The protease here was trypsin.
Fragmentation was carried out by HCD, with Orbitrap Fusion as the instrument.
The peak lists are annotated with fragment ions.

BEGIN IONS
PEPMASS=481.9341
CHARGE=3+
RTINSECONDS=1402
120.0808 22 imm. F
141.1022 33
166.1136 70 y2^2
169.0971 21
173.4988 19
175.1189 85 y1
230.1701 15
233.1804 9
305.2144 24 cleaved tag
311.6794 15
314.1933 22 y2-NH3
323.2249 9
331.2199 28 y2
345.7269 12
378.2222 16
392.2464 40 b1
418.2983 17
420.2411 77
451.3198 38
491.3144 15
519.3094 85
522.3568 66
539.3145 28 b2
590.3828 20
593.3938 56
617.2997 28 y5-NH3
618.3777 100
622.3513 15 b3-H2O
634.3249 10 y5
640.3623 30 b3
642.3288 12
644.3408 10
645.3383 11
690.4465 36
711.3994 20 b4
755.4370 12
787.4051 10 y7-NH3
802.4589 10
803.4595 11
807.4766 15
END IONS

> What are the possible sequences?
(+304.21)-SFTAVSTDRR
P(correct): 99%
Other contenders: nothing close

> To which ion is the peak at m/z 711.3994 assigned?
The peak at m/z 711.3994 is b4: the first 4 residues (SFTA), charge 1+.

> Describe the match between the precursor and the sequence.
Computed m/z 481.9340, giving +0.2 ppm error.

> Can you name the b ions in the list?
b1, b2, b3 and b4.